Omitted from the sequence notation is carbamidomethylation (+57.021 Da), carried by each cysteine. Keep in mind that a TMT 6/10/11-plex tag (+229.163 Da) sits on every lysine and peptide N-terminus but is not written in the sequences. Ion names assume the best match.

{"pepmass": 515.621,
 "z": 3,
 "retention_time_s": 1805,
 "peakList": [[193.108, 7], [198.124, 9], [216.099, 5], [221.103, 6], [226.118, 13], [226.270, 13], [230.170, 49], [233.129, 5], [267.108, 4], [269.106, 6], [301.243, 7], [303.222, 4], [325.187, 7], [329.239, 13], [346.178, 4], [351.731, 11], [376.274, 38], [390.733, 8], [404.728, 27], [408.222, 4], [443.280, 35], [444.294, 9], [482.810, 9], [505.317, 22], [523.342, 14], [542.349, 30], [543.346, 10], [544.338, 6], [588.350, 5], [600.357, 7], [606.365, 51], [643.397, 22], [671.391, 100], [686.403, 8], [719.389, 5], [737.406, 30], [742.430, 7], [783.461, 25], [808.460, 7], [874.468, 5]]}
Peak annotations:
* 376.274 = y1
* 505.317 = y2
* 606.365 = y3
* 737.406 = y4
* 874.468 = y5
* 329.239 = b1
* 443.280 = b2
* 542.349 = b3
* 671.391 = b4
* 404.728 = b5^2
* 588.350 = y3-H2O
* 719.389 = y4-H2O
* 301.243 = a1
* 643.397 = a4
* 267.108 = int EH
* 269.106 = int HM
* 230.170 = cleaved tag
Proposed sequence: VNVEHMTEK - 0.99
Bonds covered: 8 of 8; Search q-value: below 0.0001; Source protein: ATP-dependent 6-phosphofructokinase, liver type (PFKL, P17858); Position in protein: 606-614; Measured neutral mass: 1543.841 Da

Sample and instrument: The sample analysed here came from Homo sapiens. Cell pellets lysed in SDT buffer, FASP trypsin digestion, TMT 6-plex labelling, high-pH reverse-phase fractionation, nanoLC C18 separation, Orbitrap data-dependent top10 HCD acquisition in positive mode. The sample: strain: SaOS-2; material: osteosarcoma cells; tmt mix: MST4 overexpression and empty vector control, three replicates each. Digestion protease: trypsin. Instrument: Orbitrap Fusion (fragmentation by HCD).